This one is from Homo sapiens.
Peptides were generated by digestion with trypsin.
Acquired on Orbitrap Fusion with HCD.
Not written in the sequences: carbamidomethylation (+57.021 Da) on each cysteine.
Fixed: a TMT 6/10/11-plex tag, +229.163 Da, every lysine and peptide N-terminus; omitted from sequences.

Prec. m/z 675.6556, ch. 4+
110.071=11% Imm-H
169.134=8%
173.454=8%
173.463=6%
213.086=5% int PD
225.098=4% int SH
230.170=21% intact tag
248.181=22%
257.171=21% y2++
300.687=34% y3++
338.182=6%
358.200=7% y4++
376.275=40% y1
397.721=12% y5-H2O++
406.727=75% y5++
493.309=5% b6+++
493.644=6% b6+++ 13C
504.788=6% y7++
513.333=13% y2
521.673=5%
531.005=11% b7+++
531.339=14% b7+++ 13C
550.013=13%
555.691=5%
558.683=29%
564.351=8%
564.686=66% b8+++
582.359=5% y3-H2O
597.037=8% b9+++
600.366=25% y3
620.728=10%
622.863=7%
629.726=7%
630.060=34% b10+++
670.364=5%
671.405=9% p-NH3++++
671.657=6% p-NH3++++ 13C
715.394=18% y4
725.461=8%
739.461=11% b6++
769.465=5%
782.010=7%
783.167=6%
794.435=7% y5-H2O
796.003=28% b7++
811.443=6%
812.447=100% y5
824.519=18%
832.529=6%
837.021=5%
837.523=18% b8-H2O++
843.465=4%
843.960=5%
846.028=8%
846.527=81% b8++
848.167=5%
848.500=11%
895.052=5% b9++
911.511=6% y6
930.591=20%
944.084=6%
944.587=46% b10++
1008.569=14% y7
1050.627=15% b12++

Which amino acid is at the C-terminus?
K (lysine).

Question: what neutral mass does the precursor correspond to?
M = (m/z − 1.00728) × 4 = 2698.593 Da.

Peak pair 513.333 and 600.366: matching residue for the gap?
The two peaks differ by 87.033; this matches serine (S), residue mass 87.032.

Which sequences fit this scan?
- YKKPSWLTPVPDSHK (very strong, 99%)

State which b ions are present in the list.
b6, b7, b8, b9, b10 and b12.